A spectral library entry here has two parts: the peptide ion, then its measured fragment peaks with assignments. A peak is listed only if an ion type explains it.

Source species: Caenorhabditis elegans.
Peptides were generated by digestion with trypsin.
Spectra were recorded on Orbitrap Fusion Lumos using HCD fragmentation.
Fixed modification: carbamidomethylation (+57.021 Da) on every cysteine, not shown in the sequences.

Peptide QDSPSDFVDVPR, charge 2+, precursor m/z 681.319
157.0977	10	SP-CO internal
175.1197	19	y1
185.0934	9	SP internal
197.1281	9	VP internal
216.0988	11	a2
226.0844	17	b2-H2O
227.0674	15	b2-NH3
244.0942	29	b2
255.1450	11	y2-NH3
272.1730	49	y2
282.1107	11	DSP-H2O internal
300.1222	28	DSP internal
313.1156	23	b3-H2O
331.1257	14	b3
371.2419	55	y3
486.2687	40	y4
516.2623	26	y9++
585.3406	39	y5
672.3199	63	p-H2O++
732.4081	56	y6
847.4397	48	y7
934.4628	54	y8
973.3909	20	b9-H2O
1031.5195	100	y9
1118.5560	52	y10
Posterior probability: 0.99

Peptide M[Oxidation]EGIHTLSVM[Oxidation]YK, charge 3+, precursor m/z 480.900
110.0717	23	imm(H)
129.1023	31	y1-H2O
130.0863	14	y1-NH3
136.0759	50	imm(Y)
147.1130	36	y1
249.0948	18	a2
277.0872	13	b2
308.1715	22	GIH internal
310.1793	43	y2
393.2155	22	y3-CH4SO
457.2146	43	y3
459.5714	26	p-CH4SO+++
488.7541	37	y8-H2O++
497.7600	26	y8++
556.2793	25	y4
579.3145	51	y5-CH4SO
582.8105	17	y10++
621.3074	14	b6-CH4SO
638.3300	23	y11-H2O++
643.3166	100	y5
692.3990	29	y6-CH4SO
756.3951	38	y6
793.4460	22	y7-CH4SO
857.4515	32	y7
Posterior probability: 0.99

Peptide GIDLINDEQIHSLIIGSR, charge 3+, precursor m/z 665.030
143.1186	72	a2
171.1129	38	b2
175.1200	39	y1
286.1418	87	b3
399.2290	29	b4
684.3698	30	y12++
741.3940	63	y13++
745.4561	66	y7
797.9415	59	y14++
882.5179	100	y8
912.0010	40	y16++
995.6057	56	y9
1481.7540	31	y13
Posterior probability: 0.99

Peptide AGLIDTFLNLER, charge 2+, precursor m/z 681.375
120.0811	5	imm(F)
175.1195	8	y1
242.1506	32	b3
342.2045	5	LID internal
531.2900	7	y4
644.3769	18	y5
791.4429	17	y6
892.4927	36	y7
989.5115	15	y8-H2O
1007.5195	100	y8
1120.6034	29	y9
Posterior probability: 0.99

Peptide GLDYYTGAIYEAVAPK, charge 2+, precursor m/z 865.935
129.1028	15	y1-H2O
136.0762	71	imm(Y)
143.1184	41	a2
147.1139	16	y1
171.1136	43	b2
226.1563	23	y2-H2O
244.1672	57	y2
251.1039	31	DY-CO internal
279.1006	14	DY internal
286.1413	100	b3
315.2042	30	y3
364.1516	16	YEA internal
485.3135	23	y5
890.5012	20	y8
1018.5577	52	y10
1119.6105	52	y11
1120.6152	62	y11 M+1
1282.6820	27	y12
1283.6869	30	y12 M+1
Posterior probability: 0.99

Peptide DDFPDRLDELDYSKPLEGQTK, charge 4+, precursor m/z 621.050
120.0809	52	imm(F)
129.1024	24	y1-H2O
136.0758	22	imm(Y)
147.1131	6	y1
183.1504	6	PL-CO internal
201.1230	9	LD-CO internal
203.0663	15	a2
211.1449	5	PL internal
216.1354	13	SK internal
229.1194	13	LD internal
230.1155	5	QT internal
231.0620	26	b2
248.1627	8	y2
378.1307	4	b3
386.7141	15	y7++
433.2415	14	y4
450.7638	9	y8++
562.2929	10	y5
575.8132	13	y10++
597.2994	8	PDRLD internal
631.3291	5	y16+++
633.3257	17	y11++
675.3649	8	y6
689.8607	8	y12++
690.3624	10	y12++ M+1
702.0267	81	y18+++
726.3467	11	PDRLDE internal
751.0521	17	y19+++
751.3818	26	y19+++ M+1
754.3986	13	y13++
772.4225	100	y7
900.5225	6	y8
1103.4664	8	b9
1117.5226	13	b19++
Posterior probability: 0.99